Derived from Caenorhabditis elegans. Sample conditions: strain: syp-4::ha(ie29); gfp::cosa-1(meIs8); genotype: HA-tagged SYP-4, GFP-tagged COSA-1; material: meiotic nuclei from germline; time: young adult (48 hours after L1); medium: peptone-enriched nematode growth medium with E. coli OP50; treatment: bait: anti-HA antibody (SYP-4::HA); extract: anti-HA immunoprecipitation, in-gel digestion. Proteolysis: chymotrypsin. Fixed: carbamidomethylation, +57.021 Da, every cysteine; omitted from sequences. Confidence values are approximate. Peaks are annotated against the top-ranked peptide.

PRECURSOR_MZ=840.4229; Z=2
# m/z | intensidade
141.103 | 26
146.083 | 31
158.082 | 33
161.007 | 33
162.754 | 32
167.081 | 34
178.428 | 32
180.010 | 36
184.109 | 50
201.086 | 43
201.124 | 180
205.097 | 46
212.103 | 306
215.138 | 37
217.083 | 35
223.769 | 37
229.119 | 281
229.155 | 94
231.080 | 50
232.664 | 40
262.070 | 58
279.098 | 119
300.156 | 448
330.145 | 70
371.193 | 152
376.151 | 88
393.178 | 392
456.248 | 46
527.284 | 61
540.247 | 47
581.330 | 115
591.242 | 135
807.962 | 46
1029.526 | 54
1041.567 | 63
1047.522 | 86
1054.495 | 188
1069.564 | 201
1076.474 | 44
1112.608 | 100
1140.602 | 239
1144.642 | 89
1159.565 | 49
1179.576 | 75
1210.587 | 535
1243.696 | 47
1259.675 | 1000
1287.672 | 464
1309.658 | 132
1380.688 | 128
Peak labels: 184.109 = PN-CO internal, 201.086 = EA internal, 201.124 = a2, 212.103 = PN internal, 229.119 = b2, 279.098 = y2-NH3, 300.156 = b3, 371.193 = b4, 376.151 = y3-NH3, 393.178 = y3, 527.284 = b6, 540.247 = y4, 1041.567 = a11, 1054.495 = y9, 1069.564 = b11, 1112.608 = a12, 1140.602 = b12, 1210.587 = y11, 1259.675 = a13, 1287.672 = b13, 1309.658 = y12, 1380.688 = y13
Ranked matches:
  DLAAVGVGRTEAFPNY (0.99)
Modifications: none
Chemical formula: C75H114N20O24
Calculated mass: 1678.8315 Da
Mass error: -0.1 ppm
Bond coverage: 9 of 15
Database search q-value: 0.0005
Protein: Cytochrome b-c1 complex subunit 1, mitochondrial (ucr-1, P98080)
Organism: Caenorhabditis elegans
Neutral mass: 1678.831 Da